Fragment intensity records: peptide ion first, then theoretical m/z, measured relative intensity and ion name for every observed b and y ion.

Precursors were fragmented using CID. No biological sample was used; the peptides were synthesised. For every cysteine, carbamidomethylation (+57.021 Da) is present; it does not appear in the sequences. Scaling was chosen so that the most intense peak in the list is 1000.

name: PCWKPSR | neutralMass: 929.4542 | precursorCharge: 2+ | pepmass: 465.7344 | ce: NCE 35
        MZ  intensity      label
================================
   175.119         40         y1
   258.091        430         b2
   335.163         20      b5 2+
   337.193         30      y5 2+
   359.204        540         y3
   417.208        580      y6 2+
   444.170        230         b3
   487.299        300         y4
   572.265        110         b4
   673.378       1000         y5
   756.350         20         b6
   833.409        100         y6

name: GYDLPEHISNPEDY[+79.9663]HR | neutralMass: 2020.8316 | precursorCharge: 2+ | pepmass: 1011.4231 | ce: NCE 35
        MZ  intensity      label
================================
   336.119         40         b3
   449.203         20         b4
   546.256         10         b5
   555.208        290         y3
   563.762         10     b10 2+
   605.748         20      y9 2+
   670.234        100         y4
   674.278        100     y10 2+
   675.298         60         b6
   738.799        140     y11 2+
   787.325        590     y12 2+
   799.277         20         y5
   812.357        160         b7
   843.867       1000     y13 2+
   896.330        640         y6
   901.381        150     y14 2+
   924.367         30     b15 2+
   925.441        490         b8
  1097.405        610         y8
  1126.516        350        b10
  1210.489        200         y9
  1223.569         20        b11
  1347.548        180        y10
  1352.612         70        b12
  1467.639        260        b13
  1476.590         30        y11
  1573.643        120        y12
  1710.668         20        b14
  1847.727         70        b15

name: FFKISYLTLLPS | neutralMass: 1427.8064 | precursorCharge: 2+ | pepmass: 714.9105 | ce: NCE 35
        MZ  intensity      label
================================
   203.103         80         y2
   316.187         50         y3
   423.239         30         b3
   530.318         40         y5
   536.323         20         b4
   557.321         60      b9 2+
   567.842         20     y10 2+
   613.863         60     b10 2+
   623.355         40         b5
   641.376         10     y11 2+
   643.403         40         y6
   662.389        170     b11 2+
   786.419         40         b6
   806.466         20         y7
   899.503        120         b7
  1000.550         40         b8
  1006.582         10         y9
  1113.634        130         b9
  1134.677         20        y10
  1226.718       1000        b10

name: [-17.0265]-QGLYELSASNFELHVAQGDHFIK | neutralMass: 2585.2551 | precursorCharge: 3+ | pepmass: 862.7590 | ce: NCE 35
        MZ  intensity      label
================================
   407.265         20         y3
   445.208        100         b4
   544.324         40         y4
   574.251        180         b5
   576.301         20     y10 2+
   632.844         20     y11 2+
   659.351         10         y5
   687.335        100         b6
   697.365         20     y12 2+
   716.373         40         y6
   770.899         40     y13 2+
   774.367         50         b7
   786.870         10     b14 2+
   827.920        120     y14 2+
   836.404         20     b15 2+
   844.431         60         y7
   845.404         80         b8
   871.436         80     y15 2+
   906.955        310     y16 2+
   915.468         40         y8
   932.436         20         b9
   950.471       1000     y17 2+
  1007.013        760     y18 2+
  1014.537         20         y9
  1071.534        240     y19 2+
  1090.506         20     b20 2+
  1151.596         20        y10
  1153.066         20     y20 2+
  1193.547         10        b11
  1220.582         30     b22 2+

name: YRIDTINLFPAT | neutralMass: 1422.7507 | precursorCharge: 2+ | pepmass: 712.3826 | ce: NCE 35
        MZ  intensity      label
================================
   288.155        290         y3
   435.224        150         y4
   495.274         10      b8 2+
   548.283         30         b4
   568.809         40      b9 2+
   617.335         80     b10 2+
   630.851         30     y11 2+
   649.330         20         b5
   652.854        210     b11 2+
   662.351         80         y6
   762.414        100         b6
   775.435         10         y7
   876.483         60         y8
   989.541        270         b8
   991.509         10         y9
  1104.594         10        y10
  1136.610       1000         b9

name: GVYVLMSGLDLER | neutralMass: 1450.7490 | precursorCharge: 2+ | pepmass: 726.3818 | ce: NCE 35
        MZ  intensity      label
================================
   304.162         90         y2
   320.160        160         b3
   351.693         20      y6 2+
   417.246        140         y3
   419.229        180         b4
   517.271         10      y9 2+
   532.273        820         y4
   566.805         20     y10 2+
   645.357        260         y5
   648.337        160     y11 2+
   663.353        460         b6
   697.871        390     y12 2+
   702.378       1000         y6
   750.385        450         b7
   789.410        810         y7
   807.407        120         b8
   920.451        980         y8
  1033.535        380         y9
  1035.518        150        b10
  1132.603         80        y10
  1148.602        130        b11
  1277.645        120        b12
  1295.666         10        y11

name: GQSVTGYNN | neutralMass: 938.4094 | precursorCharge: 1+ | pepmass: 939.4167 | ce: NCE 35
        MZ  intensity      label
================================
   410.167         50         y3
   467.188        130         y4
   473.235        190         b5
   530.257         50         b6
   568.236       1000         y5
   667.305        170         y6
   693.320        590         b7
   754.337        640         y7
   807.363        350         b8

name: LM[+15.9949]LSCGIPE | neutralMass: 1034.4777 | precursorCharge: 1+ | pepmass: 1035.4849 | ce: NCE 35
        MZ  intensity      label
================================
   621.273         10         b5
   678.295         80         b6
   775.365         30         y7
   791.379       1000         b7
   888.432         40         b8

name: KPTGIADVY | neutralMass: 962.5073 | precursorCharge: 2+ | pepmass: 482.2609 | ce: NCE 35
        MZ  intensity      label
================================
   182.081        420         y1
   226.155         40         b2
   281.150        110         y2
   342.190         30      b7 2+
   384.224         20         b4
   391.724        200      b8 2+
   396.177         30         y3
   467.214         90         y4
   497.308        110         b5
   568.345         60         b6
   683.372        200         b7
   738.367         30         y7
   782.441       1000         b8

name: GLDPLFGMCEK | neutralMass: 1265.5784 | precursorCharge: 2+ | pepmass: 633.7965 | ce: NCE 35
        MZ  intensity      label
================================
   276.155         20         y2
   286.140        210         b3
   383.193         20         b4
   436.186        100         y3
   442.704         30      y7 2+
   491.230       1000      y8 2+
   496.277        150         b5
   548.744        810      y9 2+
   567.227         70         y4
   605.286        110     y10 2+
   624.248        890         y5
   643.345        280         b6
   700.366         50         b7
   771.316        360         y6
   831.407         80         b8
   884.400         50         y7
   981.453        780         y8
   991.438         30         b9
  1096.480        220         y9
  1120.480         50        b10

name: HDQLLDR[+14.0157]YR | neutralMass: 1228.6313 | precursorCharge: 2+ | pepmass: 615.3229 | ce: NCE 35
        MZ  intensity      label
================================
   175.119         10         y1
   253.093         60         b2
   304.164         10      b5 2+
   338.182         40         y2
   361.677         30      b6 2+
   381.152         20         b3
   446.735         10      b7 2+
   489.280       1000      y7 2+
   494.236         50         b4
   508.299        380         y3
   528.267         20      b8 2+
   546.793         80      y8 2+
   607.320        470         b5
   722.347        360         b6
   736.410         10         y5
   849.494         10         y6
   892.464         20         b7
   977.553         20         y7
  1055.527         50         b8

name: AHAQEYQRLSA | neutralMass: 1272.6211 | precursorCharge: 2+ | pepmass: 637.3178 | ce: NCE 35
        MZ  intensity      label
================================
   209.103        350         b2
   280.140        180         b3
   408.199         90         b4
   414.685         20      b7 2+
   433.722         20      y7 2+
   446.272        130         y4
   492.736        360      b8 2+
   497.751         80      y8 2+
   533.270         20      y9 2+
   537.242        210         b5
   549.278        850      b9 2+
   574.331        140         y5
   592.794        590     b10 2+
   601.799        300     y10 2+
   700.305        110         b6
   737.394        270         y6
   828.363        100         b7
   866.437        340         y7
   984.465         30         b8
   994.495        420         y8
  1065.532       1000         y9
  1097.549         10         b9

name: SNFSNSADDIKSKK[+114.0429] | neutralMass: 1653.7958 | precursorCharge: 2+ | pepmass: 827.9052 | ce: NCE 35
        MZ  intensity      label
================================
   261.156        310         y1
   349.151        120         b3
   389.251        270         y2
   436.183         50         b4
   474.261         10      y7 2+
   476.283        830         y3
   509.780         30      y8 2+
   550.226         80         b5
   553.296         40      y9 2+
   590.267         30     b11 2+
   604.378        870         y4
   610.318        140     y10 2+
   637.258        120         b6
   653.833        490     y11 2+
   697.831         40     b13 2+
   708.295         90         b7
   717.462       1000         y5
   727.368        900     y12 2+
   784.389        140     y13 2+
   832.489        120         y6
   938.349        320         b9
   947.516        480         y7
  1018.553        440         y8
  1051.433        180        b10
  1105.585        520         y9
  1179.528         90        b11
  1219.628        260        y10
  1266.560        130        b12
  1306.660        270        y11
  1394.655        520        b13
  1453.728         40        y12

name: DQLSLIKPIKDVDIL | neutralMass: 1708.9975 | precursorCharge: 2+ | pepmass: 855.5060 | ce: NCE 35
        MZ  intensity      label
================================
   244.093         32         b2
   357.177         95         b3
   399.740         32      b7 2+
   408.247         16      y7 2+
   444.209         48         b4
   456.774         32      y8 2+
   459.281         63         y4
   504.808         32      b9 2+
   520.821         32      y9 2+
   557.293        111         b5
   568.856         48     b10 2+
   577.363         16     y10 2+
   626.369        524     b11 2+
   633.905         32     y11 2+
   670.377        222         b6
   675.903         95     b12 2+
   677.421         63     y12 2+
   702.403        111         y6
   733.417        476     b13 2+
   733.963        540     y13 2+
   789.959       1000     b14 2+
   797.993        286     y14 2+
   798.472        556         b7
   815.487         95         y7